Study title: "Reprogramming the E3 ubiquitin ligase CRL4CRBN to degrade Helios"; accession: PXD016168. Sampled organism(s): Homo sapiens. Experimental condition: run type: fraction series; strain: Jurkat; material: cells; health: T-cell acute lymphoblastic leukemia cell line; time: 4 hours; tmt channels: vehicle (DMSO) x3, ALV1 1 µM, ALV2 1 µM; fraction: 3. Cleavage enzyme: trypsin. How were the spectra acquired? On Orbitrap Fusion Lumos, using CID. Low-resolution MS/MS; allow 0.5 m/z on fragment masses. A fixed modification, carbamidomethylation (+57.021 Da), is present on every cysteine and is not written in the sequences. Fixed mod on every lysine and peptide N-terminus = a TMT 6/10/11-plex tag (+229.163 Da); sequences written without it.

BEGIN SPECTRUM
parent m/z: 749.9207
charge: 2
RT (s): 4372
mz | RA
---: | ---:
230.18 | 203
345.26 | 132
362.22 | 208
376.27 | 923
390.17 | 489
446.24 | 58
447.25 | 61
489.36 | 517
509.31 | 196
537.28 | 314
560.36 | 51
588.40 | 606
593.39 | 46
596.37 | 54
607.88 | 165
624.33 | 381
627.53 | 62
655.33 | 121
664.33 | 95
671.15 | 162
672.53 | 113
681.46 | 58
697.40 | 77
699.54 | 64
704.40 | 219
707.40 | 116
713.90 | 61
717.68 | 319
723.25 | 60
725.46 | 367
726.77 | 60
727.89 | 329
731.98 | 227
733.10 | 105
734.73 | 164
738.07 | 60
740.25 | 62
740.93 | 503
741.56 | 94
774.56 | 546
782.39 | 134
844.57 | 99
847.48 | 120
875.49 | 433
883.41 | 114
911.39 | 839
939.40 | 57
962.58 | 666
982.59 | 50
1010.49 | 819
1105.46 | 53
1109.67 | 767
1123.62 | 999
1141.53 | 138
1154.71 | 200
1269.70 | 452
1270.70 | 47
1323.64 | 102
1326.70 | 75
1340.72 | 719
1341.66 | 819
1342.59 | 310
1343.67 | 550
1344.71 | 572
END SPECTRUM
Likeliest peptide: CFSTGEVIK (confidence 99%)
PTMs: only the fixed ones
Chemical formula: C61[13C]8H113N13[15N]2O19S
Calculated mass: 1497.8267 Da
Share of listed intensity explained: 58%
Cleavages seen: 8 of 8
From protein: Protein THEMIS (THEMIS, Q8N1K5)
Position in protein: 42-50
Termini: one end was not made by the enzyme
Peak annotations:
  376.27 y1
  489.36 y2
  588.40 y3
  774.56 y5
  875.49 y6
  962.58 y7
  1109.67 y8
  390.17 b1
  537.28 b2
  624.33 b3
  725.46 b4
  782.39 b5
  911.39 b6
  1010.49 b7
  1123.62 b8
  699.54 y4-H2O
  707.40 b4-H2O
  1105.46 b8-H2O
  362.22 a1
  509.31 a2
  596.37 a3
  697.40 a4
  883.41 a6
  982.59 a7
  740.93 parent-H2O²⁺